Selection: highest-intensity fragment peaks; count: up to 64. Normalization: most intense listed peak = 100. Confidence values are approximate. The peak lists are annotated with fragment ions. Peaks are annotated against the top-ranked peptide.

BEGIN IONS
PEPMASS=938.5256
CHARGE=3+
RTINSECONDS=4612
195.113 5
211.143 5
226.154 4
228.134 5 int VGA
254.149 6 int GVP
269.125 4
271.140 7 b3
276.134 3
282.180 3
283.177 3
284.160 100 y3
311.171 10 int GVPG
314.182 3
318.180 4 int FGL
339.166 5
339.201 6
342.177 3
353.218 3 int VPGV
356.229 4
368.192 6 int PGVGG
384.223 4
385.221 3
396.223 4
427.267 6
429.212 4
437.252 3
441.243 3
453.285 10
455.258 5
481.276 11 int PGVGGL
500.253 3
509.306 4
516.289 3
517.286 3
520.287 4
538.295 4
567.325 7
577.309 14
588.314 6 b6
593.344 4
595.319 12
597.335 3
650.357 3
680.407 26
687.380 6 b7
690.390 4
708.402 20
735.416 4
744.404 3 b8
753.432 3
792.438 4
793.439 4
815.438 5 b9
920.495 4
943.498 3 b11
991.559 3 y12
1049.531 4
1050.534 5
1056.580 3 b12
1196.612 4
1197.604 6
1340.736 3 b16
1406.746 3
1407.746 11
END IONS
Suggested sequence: AAQFGLVGAAGLGGLGVGGLGVPGVGGLGGIPPA (90%)
Chemical formula: C128H209N35O36
Calculated monoisotopic mass: 2812.5599 Da
Precursor mass error: -1.8 ppm
Share of listed intensity explained: 41%
Precursor neutral mass: 2812.555 Da
Order not fixed by the main ion series: A1-Q3, F4-L6, A10-G11, G13-G16, V17-V22, P23-I31, P32-A34

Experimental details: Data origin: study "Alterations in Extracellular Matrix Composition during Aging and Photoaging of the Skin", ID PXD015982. Cryo-milled skin was extracted step-wise into a cellular fraction (NaCl/CHAPS), a soluble ECM fraction (chaotrope) and an insoluble ECM fraction (CNBr digest). Each fraction was digested by FASP with trypsin and analysed by nanoLC C18 120-min gradient on an LTQ Orbitrap Velos with top-20 CID. Conditions of this sample: organism: Homo sapiens; material: skin, forearm (sun-exposed); extract: insoluble ECM fraction (CNBr digest). Protein digestion was performed with trypsin. Setup: LTQ Orbitrap Velos, HCD.